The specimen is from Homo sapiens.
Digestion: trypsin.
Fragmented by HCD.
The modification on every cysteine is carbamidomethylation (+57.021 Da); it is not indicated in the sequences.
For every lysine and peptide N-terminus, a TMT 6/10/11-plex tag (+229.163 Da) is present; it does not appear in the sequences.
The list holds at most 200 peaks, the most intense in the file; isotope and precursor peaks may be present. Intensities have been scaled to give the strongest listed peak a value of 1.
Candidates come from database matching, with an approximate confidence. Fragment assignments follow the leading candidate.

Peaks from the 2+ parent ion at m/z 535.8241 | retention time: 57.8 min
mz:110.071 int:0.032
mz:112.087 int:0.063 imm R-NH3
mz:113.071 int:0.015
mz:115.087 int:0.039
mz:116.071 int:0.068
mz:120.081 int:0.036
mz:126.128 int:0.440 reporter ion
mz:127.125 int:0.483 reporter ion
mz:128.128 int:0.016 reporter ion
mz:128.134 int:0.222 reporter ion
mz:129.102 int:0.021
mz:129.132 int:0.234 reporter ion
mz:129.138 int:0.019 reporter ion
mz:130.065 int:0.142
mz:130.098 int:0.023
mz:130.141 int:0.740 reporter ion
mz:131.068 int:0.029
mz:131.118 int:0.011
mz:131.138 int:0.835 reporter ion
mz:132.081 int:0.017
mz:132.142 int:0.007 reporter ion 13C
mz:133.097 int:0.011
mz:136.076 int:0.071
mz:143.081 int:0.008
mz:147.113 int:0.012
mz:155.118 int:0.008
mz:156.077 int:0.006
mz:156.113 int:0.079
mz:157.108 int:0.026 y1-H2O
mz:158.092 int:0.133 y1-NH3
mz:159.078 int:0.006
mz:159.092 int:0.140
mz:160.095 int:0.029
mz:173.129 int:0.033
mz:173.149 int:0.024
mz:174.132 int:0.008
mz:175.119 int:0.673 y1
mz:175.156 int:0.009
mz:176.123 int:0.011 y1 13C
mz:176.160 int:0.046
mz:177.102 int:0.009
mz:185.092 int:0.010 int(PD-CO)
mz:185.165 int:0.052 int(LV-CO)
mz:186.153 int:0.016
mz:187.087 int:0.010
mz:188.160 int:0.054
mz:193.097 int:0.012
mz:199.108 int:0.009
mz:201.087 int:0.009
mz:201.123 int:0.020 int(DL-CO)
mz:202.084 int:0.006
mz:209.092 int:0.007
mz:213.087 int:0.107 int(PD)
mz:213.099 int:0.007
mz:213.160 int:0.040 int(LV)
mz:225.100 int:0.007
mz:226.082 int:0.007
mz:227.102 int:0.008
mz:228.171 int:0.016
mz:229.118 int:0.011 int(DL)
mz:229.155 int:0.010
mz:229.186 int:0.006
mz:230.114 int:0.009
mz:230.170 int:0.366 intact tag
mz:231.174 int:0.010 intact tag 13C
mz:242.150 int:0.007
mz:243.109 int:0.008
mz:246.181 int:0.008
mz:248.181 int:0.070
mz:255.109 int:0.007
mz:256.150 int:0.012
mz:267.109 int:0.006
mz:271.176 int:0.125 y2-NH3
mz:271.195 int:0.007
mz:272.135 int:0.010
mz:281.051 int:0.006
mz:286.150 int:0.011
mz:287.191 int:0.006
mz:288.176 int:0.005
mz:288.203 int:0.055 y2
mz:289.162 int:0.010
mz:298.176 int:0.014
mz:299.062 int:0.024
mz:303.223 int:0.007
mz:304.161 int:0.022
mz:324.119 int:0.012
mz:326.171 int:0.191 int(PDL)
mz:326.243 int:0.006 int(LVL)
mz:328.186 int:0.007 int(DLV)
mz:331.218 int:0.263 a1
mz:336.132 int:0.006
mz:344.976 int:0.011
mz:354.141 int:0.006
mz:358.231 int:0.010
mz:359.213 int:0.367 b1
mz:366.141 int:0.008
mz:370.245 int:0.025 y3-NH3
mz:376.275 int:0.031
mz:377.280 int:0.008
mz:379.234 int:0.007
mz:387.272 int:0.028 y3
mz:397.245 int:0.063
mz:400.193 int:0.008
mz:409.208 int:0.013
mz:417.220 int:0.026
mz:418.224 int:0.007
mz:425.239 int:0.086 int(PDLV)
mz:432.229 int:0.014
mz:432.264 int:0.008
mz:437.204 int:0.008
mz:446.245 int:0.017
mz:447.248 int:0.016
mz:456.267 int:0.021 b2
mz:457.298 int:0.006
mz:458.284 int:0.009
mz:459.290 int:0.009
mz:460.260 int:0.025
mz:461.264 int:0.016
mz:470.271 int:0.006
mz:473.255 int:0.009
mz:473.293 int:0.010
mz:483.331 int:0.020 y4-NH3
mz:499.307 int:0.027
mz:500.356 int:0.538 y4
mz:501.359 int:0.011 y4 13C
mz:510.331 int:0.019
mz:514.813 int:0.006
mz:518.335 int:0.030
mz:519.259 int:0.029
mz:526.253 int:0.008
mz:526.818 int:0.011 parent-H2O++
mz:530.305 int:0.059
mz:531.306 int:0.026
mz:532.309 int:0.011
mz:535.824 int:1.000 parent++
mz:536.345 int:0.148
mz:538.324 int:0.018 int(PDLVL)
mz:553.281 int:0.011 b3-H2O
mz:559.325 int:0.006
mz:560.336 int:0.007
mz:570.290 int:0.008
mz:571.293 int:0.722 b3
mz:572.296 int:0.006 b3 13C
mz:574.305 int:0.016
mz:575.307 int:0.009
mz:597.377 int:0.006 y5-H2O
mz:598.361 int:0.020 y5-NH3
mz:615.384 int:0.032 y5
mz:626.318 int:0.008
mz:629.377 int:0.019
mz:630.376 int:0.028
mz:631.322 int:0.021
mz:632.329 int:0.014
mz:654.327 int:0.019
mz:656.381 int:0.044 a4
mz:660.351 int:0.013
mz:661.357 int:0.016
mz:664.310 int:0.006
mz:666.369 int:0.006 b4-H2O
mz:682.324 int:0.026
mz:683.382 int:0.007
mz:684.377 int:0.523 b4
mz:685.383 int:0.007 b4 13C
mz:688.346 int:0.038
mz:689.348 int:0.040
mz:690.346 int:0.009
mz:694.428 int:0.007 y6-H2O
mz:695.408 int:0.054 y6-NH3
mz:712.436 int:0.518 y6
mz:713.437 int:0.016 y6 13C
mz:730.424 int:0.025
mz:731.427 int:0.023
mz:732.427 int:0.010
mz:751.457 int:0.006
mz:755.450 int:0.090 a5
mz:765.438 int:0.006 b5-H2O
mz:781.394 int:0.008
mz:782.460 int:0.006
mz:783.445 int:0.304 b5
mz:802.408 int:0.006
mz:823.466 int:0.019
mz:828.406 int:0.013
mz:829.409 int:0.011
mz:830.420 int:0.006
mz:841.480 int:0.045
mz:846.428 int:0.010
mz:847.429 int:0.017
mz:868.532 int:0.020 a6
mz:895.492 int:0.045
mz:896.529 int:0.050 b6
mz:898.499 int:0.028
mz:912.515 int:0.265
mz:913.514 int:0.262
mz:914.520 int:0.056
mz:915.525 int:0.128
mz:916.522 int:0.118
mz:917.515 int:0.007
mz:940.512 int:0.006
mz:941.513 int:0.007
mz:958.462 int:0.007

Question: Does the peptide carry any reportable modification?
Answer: Yes, the peptide carries deamidation on Q1.

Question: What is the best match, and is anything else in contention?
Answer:
* Q[Deamidated]PDLVLR (confidence 99%)

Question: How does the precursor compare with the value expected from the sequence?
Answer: The calculated m/z is 535.8240, so the error is +0.2 ppm.

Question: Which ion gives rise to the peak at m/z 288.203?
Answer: The peak at m/z 288.203 is y2: the last 2 residues (LR), charge 1+.

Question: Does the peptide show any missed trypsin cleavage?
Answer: Missed sites: 0.